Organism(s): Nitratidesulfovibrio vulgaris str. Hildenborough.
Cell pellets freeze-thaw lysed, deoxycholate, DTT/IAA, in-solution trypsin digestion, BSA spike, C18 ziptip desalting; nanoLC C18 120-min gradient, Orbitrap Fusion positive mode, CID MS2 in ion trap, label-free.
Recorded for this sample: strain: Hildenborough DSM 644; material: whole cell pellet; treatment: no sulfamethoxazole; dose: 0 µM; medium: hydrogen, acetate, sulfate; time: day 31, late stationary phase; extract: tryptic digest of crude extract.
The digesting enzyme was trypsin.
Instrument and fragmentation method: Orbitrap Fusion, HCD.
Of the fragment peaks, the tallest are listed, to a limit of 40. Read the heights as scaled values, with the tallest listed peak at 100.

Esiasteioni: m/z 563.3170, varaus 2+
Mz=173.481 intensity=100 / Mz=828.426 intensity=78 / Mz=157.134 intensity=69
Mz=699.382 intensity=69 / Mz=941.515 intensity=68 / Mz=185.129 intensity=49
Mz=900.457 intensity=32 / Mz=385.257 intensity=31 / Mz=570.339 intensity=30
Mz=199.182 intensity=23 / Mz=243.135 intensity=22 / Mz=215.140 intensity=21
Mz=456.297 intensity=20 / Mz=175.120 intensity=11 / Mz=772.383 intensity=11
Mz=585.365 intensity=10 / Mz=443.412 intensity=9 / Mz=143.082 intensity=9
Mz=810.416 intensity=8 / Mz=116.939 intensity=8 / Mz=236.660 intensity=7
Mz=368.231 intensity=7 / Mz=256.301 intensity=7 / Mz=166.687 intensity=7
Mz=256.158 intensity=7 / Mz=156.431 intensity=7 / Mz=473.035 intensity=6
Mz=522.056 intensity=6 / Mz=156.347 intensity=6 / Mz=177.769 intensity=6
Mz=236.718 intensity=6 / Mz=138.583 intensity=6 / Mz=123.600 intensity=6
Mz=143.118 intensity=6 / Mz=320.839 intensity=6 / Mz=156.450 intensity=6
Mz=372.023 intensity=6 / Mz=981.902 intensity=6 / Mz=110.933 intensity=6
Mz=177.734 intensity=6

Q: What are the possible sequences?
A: ALLEENAPLR (prob. 99%)

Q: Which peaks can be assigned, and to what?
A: 157.134 is a2; 175.120 is y1; 185.129 is b2; 215.140 is LE-CO internal; 243.135 is LE internal; 368.231 is y3-NH3; 385.257 is y3; 456.297 is y4; 570.339 is y5; 699.382 is y6; 810.416 is y7-H2O; 828.426 is y7; 941.515 is y8

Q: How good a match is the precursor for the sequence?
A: The mass error is +0.4 ppm, as the calculated m/z is 563.3168.